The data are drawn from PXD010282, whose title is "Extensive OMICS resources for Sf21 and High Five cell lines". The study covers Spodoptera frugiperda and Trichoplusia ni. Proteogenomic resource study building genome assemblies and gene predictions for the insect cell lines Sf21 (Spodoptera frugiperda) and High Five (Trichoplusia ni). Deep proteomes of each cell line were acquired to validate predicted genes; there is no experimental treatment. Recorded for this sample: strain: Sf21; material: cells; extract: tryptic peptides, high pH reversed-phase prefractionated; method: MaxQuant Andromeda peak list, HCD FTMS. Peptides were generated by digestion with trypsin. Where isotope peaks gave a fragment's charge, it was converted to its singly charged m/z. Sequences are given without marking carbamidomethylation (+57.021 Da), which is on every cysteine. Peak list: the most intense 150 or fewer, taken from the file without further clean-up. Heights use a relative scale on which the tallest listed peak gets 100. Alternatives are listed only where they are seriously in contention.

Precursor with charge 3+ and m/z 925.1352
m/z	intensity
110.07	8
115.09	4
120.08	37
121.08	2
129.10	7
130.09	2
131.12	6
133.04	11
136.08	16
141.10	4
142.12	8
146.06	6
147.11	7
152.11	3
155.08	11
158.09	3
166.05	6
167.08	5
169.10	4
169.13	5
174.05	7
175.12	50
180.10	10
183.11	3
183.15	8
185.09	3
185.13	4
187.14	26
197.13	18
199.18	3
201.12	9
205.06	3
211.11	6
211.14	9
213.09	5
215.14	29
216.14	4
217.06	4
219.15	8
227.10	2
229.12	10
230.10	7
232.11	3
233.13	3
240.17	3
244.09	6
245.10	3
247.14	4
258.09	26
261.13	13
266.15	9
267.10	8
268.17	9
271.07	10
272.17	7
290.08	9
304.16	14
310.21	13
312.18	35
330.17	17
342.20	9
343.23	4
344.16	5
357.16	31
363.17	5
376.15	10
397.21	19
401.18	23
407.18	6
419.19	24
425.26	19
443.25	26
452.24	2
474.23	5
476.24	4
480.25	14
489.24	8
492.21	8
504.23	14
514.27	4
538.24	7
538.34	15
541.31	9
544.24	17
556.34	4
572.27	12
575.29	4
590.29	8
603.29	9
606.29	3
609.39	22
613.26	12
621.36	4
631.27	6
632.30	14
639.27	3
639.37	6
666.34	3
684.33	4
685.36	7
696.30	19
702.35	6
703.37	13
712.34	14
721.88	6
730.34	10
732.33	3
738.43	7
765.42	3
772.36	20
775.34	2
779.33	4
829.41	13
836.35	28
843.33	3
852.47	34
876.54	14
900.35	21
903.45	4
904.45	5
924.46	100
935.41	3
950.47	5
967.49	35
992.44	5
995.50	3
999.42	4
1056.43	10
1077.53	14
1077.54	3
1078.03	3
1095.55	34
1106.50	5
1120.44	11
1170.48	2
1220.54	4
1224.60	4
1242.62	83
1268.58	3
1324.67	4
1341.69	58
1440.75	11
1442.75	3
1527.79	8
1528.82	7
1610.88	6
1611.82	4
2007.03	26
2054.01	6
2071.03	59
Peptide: LTLDLM(+15.99)PGLEM(+15.99)SVVFQDNEALIHR
P(correct): 95%
Calculated mass: 2772.3826 Da | Error: +0.4 ppm | Bonds covered: 17 of 23 | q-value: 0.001 | Observed mass: 2772.384 Da | Residues the ladder does not order: L1-T2, L3-D4, P7-M11
Peak annotations: Imm-H 110.07; Imm-F 120.08; Imm-F 13C 121.08; internal PG 155.08; y1-NH3 158.09; y1 175.12; internal AL 185.13; a2 187.14; b2-H2O 197.13; internal LD-CO 201.12; b2 215.14; b2 13C 216.14; internal VF-CO 219.15; internal LD 229.12; internal LM(+15.99)-CO 233.13; internal QD 244.09; internal M(+15.99)P 245.10; internal VF 247.14; internal LM(+15.99) 261.13; internal PGL 268.17; b3-H2O 310.21; y2 312.18; internal TLD 330.17; internal LDL 342.20; internal DLM(+15.99) 376.15; internal PGLE 397.21; y3 425.26; b4 443.25; internal LDLM(+15.99) 489.24; y4 538.34; internal PGLEM(+15.99) 544.24; b5 556.34; y5 609.39; b6-CH4SO 639.37; b6-H2O 685.36; b6 703.37; y6 738.43; y7 852.47; y8-NH3 950.47; y8 967.49; y9-H2O 1077.54; y9 1095.55; y10-H2O 1224.60; y10 1242.62; y11-NH3 1324.67; y11 1341.69; y12 1440.75; y13 1527.79; y18-CH4SO 2007.03; y18-NH3 2054.01; y18 2071.03